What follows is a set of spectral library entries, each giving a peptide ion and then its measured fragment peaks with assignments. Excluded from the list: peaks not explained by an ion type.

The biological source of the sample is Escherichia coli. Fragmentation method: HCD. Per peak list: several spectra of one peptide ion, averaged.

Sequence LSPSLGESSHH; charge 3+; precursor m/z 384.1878
mz 84.045 intens 121 Imm-E-H2O
mz 86.097 intens 999 Imm-L/I
mz 102.055 intens 102 Imm-E
mz 110.072 intens 514 Imm-H
mz 156.077 intens 260 y1
mz 173.128 intens 378 a2
mz 201.123 intens 176 b2
mz 275.125 intens 57 y2-H2O
mz 280.165 intens 38 b3-H2O
mz 467.200 intens 68 y4
mz 653.262 intens 139 y6
mz 766.347 intens 62 y7
mz 853.379 intens 80 y8
Confidence in the match: 0.99